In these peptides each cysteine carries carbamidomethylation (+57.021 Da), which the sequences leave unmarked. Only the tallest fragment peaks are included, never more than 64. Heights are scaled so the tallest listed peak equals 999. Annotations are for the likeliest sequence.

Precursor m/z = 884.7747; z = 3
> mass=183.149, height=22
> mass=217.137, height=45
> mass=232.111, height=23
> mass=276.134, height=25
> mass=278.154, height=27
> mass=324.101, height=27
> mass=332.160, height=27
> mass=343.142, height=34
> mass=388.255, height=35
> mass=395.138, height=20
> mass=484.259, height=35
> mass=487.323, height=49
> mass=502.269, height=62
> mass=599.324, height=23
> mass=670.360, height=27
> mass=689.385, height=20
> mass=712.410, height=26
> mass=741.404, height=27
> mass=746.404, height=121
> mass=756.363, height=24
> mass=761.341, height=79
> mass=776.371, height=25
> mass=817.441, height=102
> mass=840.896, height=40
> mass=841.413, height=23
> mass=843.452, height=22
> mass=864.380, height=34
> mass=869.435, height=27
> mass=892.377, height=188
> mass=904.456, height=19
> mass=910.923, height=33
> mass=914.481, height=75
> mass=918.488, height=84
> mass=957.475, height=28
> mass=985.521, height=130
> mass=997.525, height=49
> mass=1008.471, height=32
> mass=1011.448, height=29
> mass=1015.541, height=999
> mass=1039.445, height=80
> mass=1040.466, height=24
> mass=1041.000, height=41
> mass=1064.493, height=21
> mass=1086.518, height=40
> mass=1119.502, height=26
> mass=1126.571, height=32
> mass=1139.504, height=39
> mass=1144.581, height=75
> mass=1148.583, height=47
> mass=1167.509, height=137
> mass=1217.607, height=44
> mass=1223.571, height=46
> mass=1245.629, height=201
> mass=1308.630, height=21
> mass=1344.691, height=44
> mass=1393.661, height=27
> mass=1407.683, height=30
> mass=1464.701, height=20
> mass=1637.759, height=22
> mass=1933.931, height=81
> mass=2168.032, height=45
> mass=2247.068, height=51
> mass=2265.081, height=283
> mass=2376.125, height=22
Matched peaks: y4 at 388.26 | y5 +V at 487.32 | y7 +SD at 689.39 | y8 +G at 746.40 | y9 +A at 817.44 | y10 +T at 918.49 | y11 +P at 1015.54 | y12 +E at 1144.58 | y13 +T at 1245.63 | y14 +V at 1344.69 | b4 at 502.27 | b5 +P at 599.32 | b6 +I at 712.41 | b7 +M at 843.45 | b8 +A at 914.48 | b9 +A at 985.52 | b10 +Y at 1148.58 | b11 +C at 1308.63 | b12 +V at 1407.68 | b14 +TE at 1637.76 | b21 at 2265.08 | y11-H2O at 997.53 | y12-H2O at 1126.57 | b4-H2O at 484.26 | b21-H2O at 2247.07 | a2 at 217.14 | internal-YC at 324.10 | internal-AYC at 395.14
Peptide matches:
  MIKEPIMAAYCVTEPTAGSDVAGIK, very strong, 99%
Mods: only the fixed ones
Molecular formula: C115H190N28O37S3
Error: +0.5 ppm
Matched intensity: 65%
Bonds covered: 17 of 24
Taxon: Nematostella vectensis
Precursor neutral mass: 2651.302 Da

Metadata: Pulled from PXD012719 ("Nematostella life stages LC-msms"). The sample analysed here came from Nematostella vectensis. Enzyme used for proteolysis: trypsin. Mass spectrometer: Q Exactive. Note that fragments of known charge are reported as if singly charged.